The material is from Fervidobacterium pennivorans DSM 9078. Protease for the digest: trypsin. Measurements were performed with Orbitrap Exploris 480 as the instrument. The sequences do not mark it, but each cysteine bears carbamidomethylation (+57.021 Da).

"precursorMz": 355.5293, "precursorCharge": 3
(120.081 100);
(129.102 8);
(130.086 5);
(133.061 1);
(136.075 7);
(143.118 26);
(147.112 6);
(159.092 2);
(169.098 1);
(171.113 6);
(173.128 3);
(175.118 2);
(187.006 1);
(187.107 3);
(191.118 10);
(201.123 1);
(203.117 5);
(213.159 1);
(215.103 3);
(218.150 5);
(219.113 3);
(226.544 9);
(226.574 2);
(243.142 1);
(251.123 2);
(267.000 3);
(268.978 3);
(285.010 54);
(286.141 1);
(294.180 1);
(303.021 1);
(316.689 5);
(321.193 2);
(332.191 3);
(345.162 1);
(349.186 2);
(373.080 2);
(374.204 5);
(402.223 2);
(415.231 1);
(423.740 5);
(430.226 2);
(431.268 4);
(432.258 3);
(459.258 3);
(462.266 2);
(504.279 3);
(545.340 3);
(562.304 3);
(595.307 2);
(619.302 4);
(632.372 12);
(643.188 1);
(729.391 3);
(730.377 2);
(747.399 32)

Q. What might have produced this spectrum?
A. FAVDSIREK
Estimated probability: 0.99

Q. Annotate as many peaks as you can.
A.
147.112  y1
432.258  y3
545.340  y4
632.372  y5
316.689  y5^2+
747.399  y6
374.204  y6^2+
423.740  y7^2+
459.258  y8^2+
219.113  b2
129.102  y1-18
130.086  y1-17
415.231  y3-17
729.391  y6-18
730.377  y6-17
191.118  a2
143.118  internal-AV-28
171.113  internal-AV
173.128  internal-SI-28
187.107  internal-VD-28
201.123  internal-SI
215.103  internal-VD
286.141  internal-AVD
120.081  F immonium